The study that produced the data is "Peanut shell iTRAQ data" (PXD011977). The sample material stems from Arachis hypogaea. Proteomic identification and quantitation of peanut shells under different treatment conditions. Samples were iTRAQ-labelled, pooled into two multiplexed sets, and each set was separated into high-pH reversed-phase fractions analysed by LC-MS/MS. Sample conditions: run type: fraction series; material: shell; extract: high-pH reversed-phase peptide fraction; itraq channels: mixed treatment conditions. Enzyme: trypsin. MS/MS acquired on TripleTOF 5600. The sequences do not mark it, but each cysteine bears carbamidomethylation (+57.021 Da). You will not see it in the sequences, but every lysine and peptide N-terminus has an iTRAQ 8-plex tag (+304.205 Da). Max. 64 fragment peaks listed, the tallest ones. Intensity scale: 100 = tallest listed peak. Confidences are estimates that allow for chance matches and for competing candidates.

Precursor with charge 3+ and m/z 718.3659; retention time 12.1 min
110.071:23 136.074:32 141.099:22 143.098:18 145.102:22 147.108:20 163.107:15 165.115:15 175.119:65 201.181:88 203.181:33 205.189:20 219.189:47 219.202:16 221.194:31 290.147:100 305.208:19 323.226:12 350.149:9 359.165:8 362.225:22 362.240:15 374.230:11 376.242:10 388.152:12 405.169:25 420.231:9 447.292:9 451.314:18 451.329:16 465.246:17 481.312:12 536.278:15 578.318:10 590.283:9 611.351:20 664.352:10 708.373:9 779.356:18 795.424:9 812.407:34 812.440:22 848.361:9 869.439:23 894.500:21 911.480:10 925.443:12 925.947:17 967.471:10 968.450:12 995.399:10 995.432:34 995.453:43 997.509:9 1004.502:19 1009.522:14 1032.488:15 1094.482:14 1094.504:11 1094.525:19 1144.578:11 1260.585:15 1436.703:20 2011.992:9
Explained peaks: 995.432 = b6, 812.440 = y4, 611.351 = y2, 779.356 = b4, 451.314 = y1, 465.246 = b1, 536.278 = b2, 1094.504 = b7, 911.480 = y5, 708.373 = y3-NH3
Suggested sequence: CAQDSEVFVSNCK as its M+1 isotope [85%] / GFSSEGYIDGKNDR [10%]
The fragments do not clearly separate these candidates.
PTMs: only the fixed ones
Formula: C76[13C]14H146N24[15N]2O30S2
Theoretical neutral mass: 2151.0550 Da
Intensity explained: 13%
Cleavages seen: 9 of 12
Measured neutral mass: 2152.076 Da (M+1 peak)
Order not shown by the fragments: Q3-D4, S5-E6, S10-N11